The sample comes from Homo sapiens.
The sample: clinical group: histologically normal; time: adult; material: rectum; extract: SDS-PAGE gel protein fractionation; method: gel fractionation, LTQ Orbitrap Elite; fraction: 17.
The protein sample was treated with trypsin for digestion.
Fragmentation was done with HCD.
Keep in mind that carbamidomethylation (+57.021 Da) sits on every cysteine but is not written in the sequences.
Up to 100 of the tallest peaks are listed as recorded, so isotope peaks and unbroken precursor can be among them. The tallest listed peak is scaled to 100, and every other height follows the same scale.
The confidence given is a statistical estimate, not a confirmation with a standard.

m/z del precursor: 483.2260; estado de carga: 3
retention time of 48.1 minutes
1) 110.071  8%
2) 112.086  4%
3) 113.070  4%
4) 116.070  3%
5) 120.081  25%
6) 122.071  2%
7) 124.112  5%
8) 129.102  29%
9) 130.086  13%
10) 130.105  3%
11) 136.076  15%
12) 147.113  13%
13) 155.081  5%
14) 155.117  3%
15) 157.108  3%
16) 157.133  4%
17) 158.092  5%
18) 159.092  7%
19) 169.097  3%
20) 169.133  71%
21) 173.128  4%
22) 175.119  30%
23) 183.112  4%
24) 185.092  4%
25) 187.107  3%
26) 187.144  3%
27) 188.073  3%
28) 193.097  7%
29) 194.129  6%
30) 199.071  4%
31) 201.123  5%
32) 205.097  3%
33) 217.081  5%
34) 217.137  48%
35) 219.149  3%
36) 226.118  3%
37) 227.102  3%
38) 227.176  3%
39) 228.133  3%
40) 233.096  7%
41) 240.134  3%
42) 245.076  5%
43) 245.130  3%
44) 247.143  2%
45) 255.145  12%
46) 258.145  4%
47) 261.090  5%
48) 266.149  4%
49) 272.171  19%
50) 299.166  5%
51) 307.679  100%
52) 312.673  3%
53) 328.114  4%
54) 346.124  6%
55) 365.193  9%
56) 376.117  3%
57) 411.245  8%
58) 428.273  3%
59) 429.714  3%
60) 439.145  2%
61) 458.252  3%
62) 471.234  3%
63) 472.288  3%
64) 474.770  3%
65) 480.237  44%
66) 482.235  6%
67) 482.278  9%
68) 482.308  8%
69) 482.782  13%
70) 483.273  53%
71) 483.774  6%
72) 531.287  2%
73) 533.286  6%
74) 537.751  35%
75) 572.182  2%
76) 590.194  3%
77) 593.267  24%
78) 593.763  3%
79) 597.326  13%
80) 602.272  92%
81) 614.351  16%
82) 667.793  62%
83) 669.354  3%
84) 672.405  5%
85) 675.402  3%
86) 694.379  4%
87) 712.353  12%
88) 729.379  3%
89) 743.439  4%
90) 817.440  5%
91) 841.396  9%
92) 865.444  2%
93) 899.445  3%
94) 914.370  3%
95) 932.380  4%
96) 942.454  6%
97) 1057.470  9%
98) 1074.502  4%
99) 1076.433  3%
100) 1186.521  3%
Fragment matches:
* 175.119 = y1
* 272.171 = y2
* 428.273 = y3
* 614.351 = y4
* 307.679 = y4++
* 729.379 = y5
* 365.193 = y5++
* 429.714 = y6++
* 480.237 = y7++
* 1074.502 = y8
* 537.751 = y8++
* 602.272 = y9++
* 667.793 = y10++
* 245.130 = b2
* 157.108 = y1-H2O
* 158.092 = y1-NH3
* 255.145 = y2-NH3
* 411.245 = y3-NH3
* 597.326 = y4-NH3
* 299.166 = y4-NH3++
* 712.353 = y5-NH3
* 841.396 = y6-NH3
* 471.234 = y7-H2O++
* 1057.470 = y8-NH3
* 1186.521 = y9-NH3
* 593.267 = y9-H2O++
* 217.137 = a2
* 199.071 = internal N(deam)T-H2O
* 217.081 = internal N(deam)T
* 233.096 = internal ME-CO
* 245.076 = internal EN(deam)
* 261.090 = internal ME
* 328.114 = internal EN(deam)T-H2O
* 346.124 = internal EN(deam)T
* 376.117 = internal MEN(deam)
* 112.086 = imm(R-NH3)
* 159.092 = imm(W)
Peptide call: LMEN(deam)TEDWRPR
Posterior probability: 0.99
Modified residues: deamidation on N4; Theoretical neutral mass: 1446.6562 Da; Intensity explained: 59%; Taxon: Homo sapiens